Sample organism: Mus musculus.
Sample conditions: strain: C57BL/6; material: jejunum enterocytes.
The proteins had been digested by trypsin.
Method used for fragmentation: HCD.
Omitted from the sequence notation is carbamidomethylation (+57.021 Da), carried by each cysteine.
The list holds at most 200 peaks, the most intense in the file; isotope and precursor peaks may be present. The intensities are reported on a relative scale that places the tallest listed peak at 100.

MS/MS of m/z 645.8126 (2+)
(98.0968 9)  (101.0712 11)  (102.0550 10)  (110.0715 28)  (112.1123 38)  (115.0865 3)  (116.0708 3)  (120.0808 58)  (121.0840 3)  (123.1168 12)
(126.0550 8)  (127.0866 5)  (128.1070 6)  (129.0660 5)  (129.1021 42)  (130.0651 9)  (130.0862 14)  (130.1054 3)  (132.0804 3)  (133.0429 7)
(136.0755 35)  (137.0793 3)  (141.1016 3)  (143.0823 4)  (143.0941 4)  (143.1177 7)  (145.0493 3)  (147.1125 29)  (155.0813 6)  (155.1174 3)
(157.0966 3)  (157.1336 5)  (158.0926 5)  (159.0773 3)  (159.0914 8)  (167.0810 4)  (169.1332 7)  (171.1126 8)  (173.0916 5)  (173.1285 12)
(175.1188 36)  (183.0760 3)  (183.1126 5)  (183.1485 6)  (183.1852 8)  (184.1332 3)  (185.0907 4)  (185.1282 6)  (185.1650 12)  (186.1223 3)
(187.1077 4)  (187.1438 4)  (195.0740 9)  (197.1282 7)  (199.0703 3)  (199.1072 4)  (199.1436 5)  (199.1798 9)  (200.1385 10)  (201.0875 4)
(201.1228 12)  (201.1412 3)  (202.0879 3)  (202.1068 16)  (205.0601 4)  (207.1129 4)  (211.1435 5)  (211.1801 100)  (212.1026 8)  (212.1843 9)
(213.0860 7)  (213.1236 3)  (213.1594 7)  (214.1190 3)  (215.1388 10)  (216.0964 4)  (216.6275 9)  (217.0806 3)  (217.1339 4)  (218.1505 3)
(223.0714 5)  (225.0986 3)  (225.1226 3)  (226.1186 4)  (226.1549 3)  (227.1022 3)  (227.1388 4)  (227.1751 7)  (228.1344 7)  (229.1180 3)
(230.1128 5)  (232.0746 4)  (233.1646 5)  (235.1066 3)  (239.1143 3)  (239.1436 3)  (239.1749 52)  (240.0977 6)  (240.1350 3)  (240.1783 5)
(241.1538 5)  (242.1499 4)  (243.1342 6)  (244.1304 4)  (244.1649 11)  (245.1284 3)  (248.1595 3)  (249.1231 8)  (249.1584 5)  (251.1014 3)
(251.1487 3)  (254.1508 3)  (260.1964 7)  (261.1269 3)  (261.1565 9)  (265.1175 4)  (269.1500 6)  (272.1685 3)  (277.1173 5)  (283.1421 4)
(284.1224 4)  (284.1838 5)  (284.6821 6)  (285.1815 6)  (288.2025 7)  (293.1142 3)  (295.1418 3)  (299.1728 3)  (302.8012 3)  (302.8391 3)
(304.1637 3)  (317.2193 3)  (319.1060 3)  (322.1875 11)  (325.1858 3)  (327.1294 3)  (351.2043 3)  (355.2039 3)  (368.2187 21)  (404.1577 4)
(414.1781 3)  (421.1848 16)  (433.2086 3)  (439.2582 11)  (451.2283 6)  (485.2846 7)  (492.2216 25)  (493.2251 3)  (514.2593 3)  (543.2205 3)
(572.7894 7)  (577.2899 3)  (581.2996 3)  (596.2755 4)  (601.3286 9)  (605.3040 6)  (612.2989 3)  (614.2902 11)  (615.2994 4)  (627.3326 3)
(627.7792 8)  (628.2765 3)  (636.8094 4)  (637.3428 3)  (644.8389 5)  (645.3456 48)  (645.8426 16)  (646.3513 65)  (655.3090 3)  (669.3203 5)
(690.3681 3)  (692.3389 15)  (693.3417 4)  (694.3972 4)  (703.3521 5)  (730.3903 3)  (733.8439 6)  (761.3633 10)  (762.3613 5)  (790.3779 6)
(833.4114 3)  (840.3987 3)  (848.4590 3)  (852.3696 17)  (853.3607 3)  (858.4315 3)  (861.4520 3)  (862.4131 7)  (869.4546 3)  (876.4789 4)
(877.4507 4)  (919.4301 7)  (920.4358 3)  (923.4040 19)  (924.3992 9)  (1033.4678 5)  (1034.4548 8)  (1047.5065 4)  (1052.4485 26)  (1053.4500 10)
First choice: [+26.0157]-VLEACSIACNK (confidence 0.85)
PTMs: an acetaldehyde adduct on the N-terminus
Share of listed intensity explained: 30%
Cleavages seen: 9 of 10
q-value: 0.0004
From protein: Serine hydroxymethyltransferase, cytosolic (Shmt1, P50431)
Residues: 370-380
Protein's organism: Mus musculus
Measured neutral mass: 1289.611 Da
Order taken from the database: V1-L2
Labelled peaks:
147.1125 y1
261.1565 y2
421.1848 y3
492.2216 y4
605.3040 y5
692.3389 y6
852.3696 y7
923.4040 y8
1052.4485 y9
239.1749 b2
368.2187 b3
439.2582 b4
129.1021 y1-18
130.0862 y1-17
244.1304 y2-17
404.1577 y3-17
98.0968 a1
211.1801 a2
636.8094 p-18(2+)
319.1060 internal-ACS
102.0550 Imm-E
133.0429 Imm-C(cam)
130.1054 y1-18 13C
212.1843 a2 13C
240.1783 b2 13C
493.2251 y4 13C
693.3417 y6 13C
924.3992 y8 13C
1053.4500 y9 13C